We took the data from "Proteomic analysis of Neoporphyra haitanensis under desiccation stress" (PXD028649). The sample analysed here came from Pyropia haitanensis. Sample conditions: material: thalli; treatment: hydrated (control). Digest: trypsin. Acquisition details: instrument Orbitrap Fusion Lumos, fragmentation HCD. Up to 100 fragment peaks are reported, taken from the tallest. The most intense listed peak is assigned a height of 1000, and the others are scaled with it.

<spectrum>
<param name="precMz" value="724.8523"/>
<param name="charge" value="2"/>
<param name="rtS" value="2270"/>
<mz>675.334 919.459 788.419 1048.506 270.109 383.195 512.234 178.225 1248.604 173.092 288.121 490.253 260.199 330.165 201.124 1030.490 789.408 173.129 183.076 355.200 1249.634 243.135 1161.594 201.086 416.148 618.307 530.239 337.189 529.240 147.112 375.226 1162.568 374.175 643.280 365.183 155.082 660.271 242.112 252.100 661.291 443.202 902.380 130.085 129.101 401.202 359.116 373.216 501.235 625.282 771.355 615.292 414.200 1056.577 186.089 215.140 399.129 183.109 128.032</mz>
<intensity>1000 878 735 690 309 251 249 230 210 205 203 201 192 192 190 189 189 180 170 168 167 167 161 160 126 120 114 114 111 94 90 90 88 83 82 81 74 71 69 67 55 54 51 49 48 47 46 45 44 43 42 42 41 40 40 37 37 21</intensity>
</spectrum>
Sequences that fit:
#1 EASLEMLGQDDIK	firm
Precursor error: +2.5 ppm; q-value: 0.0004; Protein: Allophycocyanin gamma subunit (apcD, M9PRP6); Location: 135-147
Fragment matches:
- y1+, 147.11
- y2+, 260.20
- y3+, 375.23
- y4+, 490.25
- y5+, 618.31
- y6+, 675.33
- y7+, 788.42
- y8+, 919.46
- y9+, 1048.51
- y10+, 1161.59
- y11+, 1248.60
- b2+, 201.09
- b3+, 288.12
- b4+, 401.20
- b5+, 530.24
- b6+, 661.29
- y1-NH3+, 130.09
- y9-H2O+, 1030.49
- b2-H2O+, 183.08
- b3-H2O+, 270.11
- b4-H2O+, 383.20
- b5-H2O+, 512.23
- b6-H2O+, 643.28
- a2+, 173.09
- internal-SL-CO, 173.13
- internal-GQ, 186.09
- internal-SL, 201.12
- internal-LE-CO, 215.14
- internal-LE, 243.14
- internal-SLE, 330.17
- internal-LEM, 374.18
- internal-LGQD, 414.20